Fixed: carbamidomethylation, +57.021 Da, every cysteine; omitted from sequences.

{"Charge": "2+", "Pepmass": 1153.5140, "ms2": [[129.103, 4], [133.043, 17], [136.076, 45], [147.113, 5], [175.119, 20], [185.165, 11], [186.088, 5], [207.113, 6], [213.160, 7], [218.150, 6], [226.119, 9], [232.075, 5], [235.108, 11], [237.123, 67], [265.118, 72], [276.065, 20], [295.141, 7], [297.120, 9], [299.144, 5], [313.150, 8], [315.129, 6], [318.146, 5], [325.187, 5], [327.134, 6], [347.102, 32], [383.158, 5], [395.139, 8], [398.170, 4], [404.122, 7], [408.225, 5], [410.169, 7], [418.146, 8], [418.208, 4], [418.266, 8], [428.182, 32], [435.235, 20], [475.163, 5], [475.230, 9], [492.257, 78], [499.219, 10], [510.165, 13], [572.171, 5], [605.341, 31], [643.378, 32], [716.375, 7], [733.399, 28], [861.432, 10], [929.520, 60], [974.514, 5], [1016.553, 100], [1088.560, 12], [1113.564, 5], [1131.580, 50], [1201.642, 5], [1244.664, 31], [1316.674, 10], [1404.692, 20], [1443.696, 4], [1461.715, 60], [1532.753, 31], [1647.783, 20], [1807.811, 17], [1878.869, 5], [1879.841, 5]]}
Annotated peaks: [(133.04, "immonium C(cam)"), (136.08, "immonium Y"), (175.12, "y1"), (207.11, "int(YA-28)"), (232.08, "int(AC)"), (235.11, "int(YA)"), (237.12, "a2"), (265.12, "b2"), (276.07, "int(CD)"), (318.15, "int(GPY)"), (325.19, "int(PVQ)"), (327.13, "int(YY)"), (347.10, "int(ACD)"), (395.14, "int(YAC)"), (398.17, "int(YYA)"), (404.12, "int(CDAG)"), (410.17, "b3-18"), (418.21, "y3-17"), (428.18, "b3"), (435.24, "y3"), (475.23, "y4-17"), (492.26, "y4"), (499.22, "b4"), (510.17, "int(YACD)"), (605.34, "y5"), (716.38, "y6-17"), (733.40, "y6"), (929.52, "y8"), (1016.55, "y9"), (1113.56, "y10-18"), (1131.58, "y10"), (1244.66, "y11"), (1404.69, "y12"), (1443.70, "y13-18"), (1461.72, "y13"), (1532.75, "y14"), (1647.78, "y15"), (1807.81, "y16")]
Proposed peptide: TYYACDAGCLDSPVQLGPYR
Estimated confidence: very strong
Close rivals: none in contention
PTMs: only the fixed ones; Mass error: -0.4 ppm; Share of listed intensity explained: 83%; Bonds covered: 16 of 19; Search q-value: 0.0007; Neutral mass: 2305.013 Da

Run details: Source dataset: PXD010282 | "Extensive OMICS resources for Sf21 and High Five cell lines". Organisms in this study: Spodoptera frugiperda and Trichoplusia ni. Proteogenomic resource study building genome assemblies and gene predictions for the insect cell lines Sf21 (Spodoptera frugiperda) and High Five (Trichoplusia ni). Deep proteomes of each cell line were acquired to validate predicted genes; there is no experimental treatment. Sample details: strain: Sf21; material: cells; extract: tryptic peptides, high pH reversed-phase prefractionated; method: MaxQuant Andromeda peak list, HCD FTMS. Enzyme: trypsin. Charge deconvolution was applied to those fragments whose charge was readable.